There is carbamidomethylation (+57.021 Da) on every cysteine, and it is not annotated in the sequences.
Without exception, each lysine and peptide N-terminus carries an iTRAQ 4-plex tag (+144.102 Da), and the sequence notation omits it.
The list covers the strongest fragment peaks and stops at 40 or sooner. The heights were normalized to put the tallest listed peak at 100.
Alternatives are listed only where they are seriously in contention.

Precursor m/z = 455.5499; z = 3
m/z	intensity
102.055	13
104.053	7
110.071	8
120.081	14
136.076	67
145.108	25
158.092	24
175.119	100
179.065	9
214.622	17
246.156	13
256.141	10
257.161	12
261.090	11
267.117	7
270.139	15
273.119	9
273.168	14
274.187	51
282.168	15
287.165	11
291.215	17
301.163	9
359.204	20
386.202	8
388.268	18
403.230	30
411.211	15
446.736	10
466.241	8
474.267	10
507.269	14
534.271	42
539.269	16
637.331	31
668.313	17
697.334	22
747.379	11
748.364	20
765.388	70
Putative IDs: {"HEQEYMEVR": "high, 99%"}
Modified residues: only the fixed ones
Formula: C55[13C]3H89N16[15N]O19S
Calculated mass: 1363.6312 Da
Mass error: -2.5 ppm
Matched intensity: 59%
Cleavages seen: 8 of 8
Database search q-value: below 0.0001
Source protein: Transmembrane emp24 domain-containing protein 2 (Tmed2, Q9R0Q3)
Neutral mass: 1363.628 Da
Residues whose order the peaks leave open: none
Peak assignments: 102.06 is immonium E; 104.05 is immonium M; 110.07 is immonium H; 136.08 is immonium Y; 145.11 is whole tag; 158.09 is y1-NH3; 175.12 is y1; 257.16 is y2-NH3; 261.09 is internal ME; 270.14 is b3++; 274.19 is y2; 282.17 is b1; 386.20 is y3-NH3; 403.23 is y3; 411.21 is b2; 534.27 is y4; 539.27 is b3; 668.31 is b4; 697.33 is y5

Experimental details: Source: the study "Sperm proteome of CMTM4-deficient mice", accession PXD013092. In terms of species, the sample is from Mus musculus. The sample: material: sperm; itraq mix: Cmtm4 knockout and wild type. The proteins underwent trypsin digestion. The mass spectrometer was Q Exactive.